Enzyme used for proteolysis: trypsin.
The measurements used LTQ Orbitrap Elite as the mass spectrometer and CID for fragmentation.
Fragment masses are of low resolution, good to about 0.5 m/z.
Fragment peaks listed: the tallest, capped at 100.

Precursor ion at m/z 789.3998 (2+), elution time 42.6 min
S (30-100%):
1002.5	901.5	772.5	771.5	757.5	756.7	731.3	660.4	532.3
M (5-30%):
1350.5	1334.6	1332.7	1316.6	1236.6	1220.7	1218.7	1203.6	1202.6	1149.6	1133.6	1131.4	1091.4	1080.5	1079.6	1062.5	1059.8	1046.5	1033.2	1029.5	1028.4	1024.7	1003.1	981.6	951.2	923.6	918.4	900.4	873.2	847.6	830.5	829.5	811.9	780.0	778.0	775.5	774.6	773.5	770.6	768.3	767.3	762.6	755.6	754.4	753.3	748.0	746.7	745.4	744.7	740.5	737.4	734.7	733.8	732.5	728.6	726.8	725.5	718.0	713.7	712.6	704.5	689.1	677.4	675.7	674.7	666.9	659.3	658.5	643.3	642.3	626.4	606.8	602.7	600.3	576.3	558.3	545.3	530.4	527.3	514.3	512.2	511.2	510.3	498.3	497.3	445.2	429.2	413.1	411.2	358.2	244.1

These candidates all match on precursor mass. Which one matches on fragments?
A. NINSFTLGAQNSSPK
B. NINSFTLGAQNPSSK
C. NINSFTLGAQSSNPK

The peptide is NINSFTLGAQSSNPK (C). The b and y ion matches total 18 for A, 16 for B and 21 for C.

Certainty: very strong, 99%
Fragment annotation: {"244.1": "y2", "358.2": "y3", "445.2": "y4", "532.3": "y5", "660.4": "y6", "731.3": "y7", "901.5": "y9", "1002.5": "y10", "1149.6": "y11", "1236.6": "y12", "1350.5": "y13", "429.2": "b4", "576.3": "b5", "677.4": "b6", "847.6": "b8", "918.4": "b9", "1046.5": "b10", "1133.6": "b11", "1334.6": "b13", "514.3": "y5-H2O", "642.3": "y6-H2O", "643.3": "y6-NH3", "1218.7": "y12-H2O", "1332.7": "y13-H2O", "411.2": "b4-H2O", "558.3": "b5-H2O", "829.5": "b8-H2O", "900.4": "b9-H2O", "1028.4": "b10-H2O", "1202.6": "b12-H2O", "1316.6": "b13-H2O"}